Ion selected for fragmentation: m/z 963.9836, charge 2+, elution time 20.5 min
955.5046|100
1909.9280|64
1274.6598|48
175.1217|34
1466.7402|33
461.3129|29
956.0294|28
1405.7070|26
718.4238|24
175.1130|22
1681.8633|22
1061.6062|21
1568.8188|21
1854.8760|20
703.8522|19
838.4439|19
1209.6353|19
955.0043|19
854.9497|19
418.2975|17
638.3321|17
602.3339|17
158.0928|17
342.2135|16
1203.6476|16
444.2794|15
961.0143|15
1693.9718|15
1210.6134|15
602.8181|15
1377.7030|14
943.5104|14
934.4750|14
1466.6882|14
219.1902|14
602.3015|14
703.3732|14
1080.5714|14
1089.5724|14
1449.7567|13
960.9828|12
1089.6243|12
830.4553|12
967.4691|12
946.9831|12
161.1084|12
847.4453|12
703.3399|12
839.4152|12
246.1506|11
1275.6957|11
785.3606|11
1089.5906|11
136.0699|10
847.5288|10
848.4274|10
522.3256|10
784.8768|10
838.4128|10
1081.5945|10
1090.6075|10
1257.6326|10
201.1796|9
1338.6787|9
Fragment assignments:
158.09: y1-NH3+
175.12: y1+
342.21: y3-NH3+
461.31: b1+
718.42: b3+
784.88: b10++
838.41: y7+
847.45: b4+
943.51: b5-NH3+
955.00: prec-H2O++
955.50: prec-NH3++
967.47: y8+
1080.57: y9+
1089.59: b6+
1203.65: b7+
1257.63: b8-NH3+
1274.66: b8+
1405.71: b9+
1466.69: y12+
1681.86: b11+
Matches:
1) (+304.21)-RQEEIENAMYLAR (very strong, 99%)
Molecular formula: C75[13C]7H135N24[15N]O26S
Monoisotopic mass: 1925.9936 Da
Precursor error: -21.2 ppm
Matched intensity: 39%
Bonds covered: 11 of 12
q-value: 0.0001
Residues whose order the peaks leave open: Q2-E3

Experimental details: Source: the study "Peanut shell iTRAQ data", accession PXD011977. This one is from Arachis hypogaea. Experimental condition: run type: fraction series; material: shell; extract: high-pH reversed-phase peptide fraction; itraq channels: mixed treatment conditions. The peptides come from proteins digested with trypsin. The peptides were measured on TripleTOF 5600.